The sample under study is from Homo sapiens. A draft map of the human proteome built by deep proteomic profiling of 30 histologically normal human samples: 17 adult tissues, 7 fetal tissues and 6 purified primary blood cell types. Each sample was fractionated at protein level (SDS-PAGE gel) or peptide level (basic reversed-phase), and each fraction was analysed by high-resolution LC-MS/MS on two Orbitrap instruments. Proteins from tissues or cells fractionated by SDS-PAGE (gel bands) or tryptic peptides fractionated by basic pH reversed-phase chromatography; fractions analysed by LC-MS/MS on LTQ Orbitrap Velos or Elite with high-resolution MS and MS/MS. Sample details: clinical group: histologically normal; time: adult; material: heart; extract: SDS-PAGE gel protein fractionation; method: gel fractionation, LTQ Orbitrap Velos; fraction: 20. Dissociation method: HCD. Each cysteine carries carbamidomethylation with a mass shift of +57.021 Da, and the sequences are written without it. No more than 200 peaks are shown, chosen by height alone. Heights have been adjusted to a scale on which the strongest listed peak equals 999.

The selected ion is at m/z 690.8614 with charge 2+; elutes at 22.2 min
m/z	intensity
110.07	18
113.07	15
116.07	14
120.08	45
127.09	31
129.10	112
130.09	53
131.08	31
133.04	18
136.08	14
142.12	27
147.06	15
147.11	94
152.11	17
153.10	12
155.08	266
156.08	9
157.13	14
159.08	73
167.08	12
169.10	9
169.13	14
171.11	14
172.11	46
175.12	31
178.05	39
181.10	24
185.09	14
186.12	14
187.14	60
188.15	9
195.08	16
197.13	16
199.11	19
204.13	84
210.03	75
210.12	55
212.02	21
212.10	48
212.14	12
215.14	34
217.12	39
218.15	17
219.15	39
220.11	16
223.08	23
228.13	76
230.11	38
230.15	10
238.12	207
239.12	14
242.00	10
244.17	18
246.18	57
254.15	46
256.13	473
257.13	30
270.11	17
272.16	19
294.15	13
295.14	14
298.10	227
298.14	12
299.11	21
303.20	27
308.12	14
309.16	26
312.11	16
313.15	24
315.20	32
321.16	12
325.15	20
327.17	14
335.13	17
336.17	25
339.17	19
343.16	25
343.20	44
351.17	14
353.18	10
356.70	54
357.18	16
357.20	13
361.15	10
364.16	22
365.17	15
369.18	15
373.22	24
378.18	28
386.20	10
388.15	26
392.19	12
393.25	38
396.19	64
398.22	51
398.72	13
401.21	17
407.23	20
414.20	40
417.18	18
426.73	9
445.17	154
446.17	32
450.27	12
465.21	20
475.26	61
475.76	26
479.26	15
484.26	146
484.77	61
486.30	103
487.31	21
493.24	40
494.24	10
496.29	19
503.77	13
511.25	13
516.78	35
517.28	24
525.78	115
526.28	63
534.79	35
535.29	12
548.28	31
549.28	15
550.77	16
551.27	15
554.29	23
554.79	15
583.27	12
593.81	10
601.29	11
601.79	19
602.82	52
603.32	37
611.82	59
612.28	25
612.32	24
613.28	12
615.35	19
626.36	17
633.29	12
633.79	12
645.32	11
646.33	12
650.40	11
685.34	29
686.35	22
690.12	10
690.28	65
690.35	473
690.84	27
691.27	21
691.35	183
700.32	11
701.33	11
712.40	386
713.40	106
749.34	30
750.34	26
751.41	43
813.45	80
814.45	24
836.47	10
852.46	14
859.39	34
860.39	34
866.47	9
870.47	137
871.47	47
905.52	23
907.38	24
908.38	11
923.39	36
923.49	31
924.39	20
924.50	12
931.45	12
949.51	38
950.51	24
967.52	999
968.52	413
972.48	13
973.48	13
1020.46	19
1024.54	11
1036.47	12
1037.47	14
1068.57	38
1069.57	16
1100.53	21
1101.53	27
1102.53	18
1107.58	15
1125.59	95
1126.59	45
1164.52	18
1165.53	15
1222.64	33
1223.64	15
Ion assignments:
217.12 y2
373.22 y3
486.30 y4
615.35 y5
712.40 y6
813.45 y7
407.23 y7^2
870.47 y8
967.52 y9
484.26 y9^2
1068.57 y10
534.79 y10^2
1125.59 y11
1222.64 y12
611.82 y12^2
159.08 b2
256.13 b3
313.15 b4
414.20 b5
511.25 b6
199.11 y2-H2O
398.22 y7-H2O^2
852.46 y8-H2O
426.73 y8-H2O^2
949.51 y9-H2O
475.26 y9-H2O^2
525.78 y10-H2O^2
1107.58 y11-H2O
554.29 y11-H2O^2
602.82 y12-H2O^2
646.33 y13-H2O^2
238.12 b3-H2O
295.14 b4-H2O
396.19 b5-H2O
493.24 b6-H2O
131.08 a2
228.13 a3
386.20 a5
127.09 internal PG-CO
155.08 internal PG
167.08 internal SP-H2O
185.09 internal SP
343.16 internal SPGT
353.18 internal PGTP
357.18 internal TPGT
496.29 internal PELR
156.08 internal PG+i
239.12 b3-H2O+i
257.13 b3+i
398.72 y7-H2O^2+i
475.76 y9-H2O^2+i
484.77 y9^2+i
487.31 y4+i
494.24 b6-H2O+i
526.28 y10-H2O^2+i
535.29 y10^2+i
554.79 y11-H2O^2+i
603.32 y12-H2O^2+i
612.32 y12^2+i
713.40 y6+i
814.45 y7+i
871.47 y8+i
950.51 y9-H2O+i
968.52 y9+i
1069.57 y10+i
1126.59 y11+i
1223.64 y12+i
Proposed sequence: ASPGTPGTPELRPT (99%)
Mods: none; Error: +2.7 ppm; Bond coverage: 11 of 13; Protein: LIM domain-binding protein 3 (LDB3, O75112); Protein positions: 128-141; Species: Homo sapiens